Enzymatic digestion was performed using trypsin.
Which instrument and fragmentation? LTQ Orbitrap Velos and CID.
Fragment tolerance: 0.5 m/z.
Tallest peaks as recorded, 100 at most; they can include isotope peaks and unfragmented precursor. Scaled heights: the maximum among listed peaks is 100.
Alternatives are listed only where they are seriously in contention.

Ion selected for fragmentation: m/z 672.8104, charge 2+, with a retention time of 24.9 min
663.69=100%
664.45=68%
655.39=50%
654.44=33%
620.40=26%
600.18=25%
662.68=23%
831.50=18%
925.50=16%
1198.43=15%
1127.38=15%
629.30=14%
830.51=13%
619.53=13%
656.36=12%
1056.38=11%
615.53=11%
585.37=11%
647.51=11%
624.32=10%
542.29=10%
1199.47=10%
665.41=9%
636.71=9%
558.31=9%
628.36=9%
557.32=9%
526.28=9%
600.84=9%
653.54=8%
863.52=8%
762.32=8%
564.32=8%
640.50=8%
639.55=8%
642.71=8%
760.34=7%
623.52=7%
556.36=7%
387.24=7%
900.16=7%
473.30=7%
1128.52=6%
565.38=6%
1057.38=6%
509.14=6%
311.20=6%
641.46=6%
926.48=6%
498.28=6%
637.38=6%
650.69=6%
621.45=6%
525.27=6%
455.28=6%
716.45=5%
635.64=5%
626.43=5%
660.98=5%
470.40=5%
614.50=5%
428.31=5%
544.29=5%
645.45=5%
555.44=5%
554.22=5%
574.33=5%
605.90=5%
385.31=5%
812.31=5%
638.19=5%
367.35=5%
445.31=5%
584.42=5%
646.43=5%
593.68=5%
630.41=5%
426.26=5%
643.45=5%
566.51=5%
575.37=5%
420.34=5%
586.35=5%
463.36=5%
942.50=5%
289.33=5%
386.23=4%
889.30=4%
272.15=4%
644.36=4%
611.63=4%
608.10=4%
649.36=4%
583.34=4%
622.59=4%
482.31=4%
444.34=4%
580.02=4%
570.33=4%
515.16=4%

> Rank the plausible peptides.
RDNSTMGYMAAK
Estimated confidence: high, 99%

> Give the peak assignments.
precursor-H2O^2 = 663.69, b8 = 925.50, b11 = 1198.43, b10 = 1127.38, b9 = 1056.38, b11+i = 1199.47, b5-NH3 = 557.32, b7 = 762.32, b4 = 473.30, b10+i = 1128.52, b9+i = 1057.38, b8+i = 926.48, b4-H2O = 455.28, b5 = 574.33, y5 = 583.34

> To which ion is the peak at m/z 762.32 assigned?
The peak at m/z 762.32 is assigned to b7, which represents the first 7 residues (RDNSTMG), charge 1+.

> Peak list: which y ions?
y5.

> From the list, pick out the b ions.
b4, b5, b7, b8, b9, b10 and b11.

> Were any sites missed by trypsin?
The count is 1, after R1.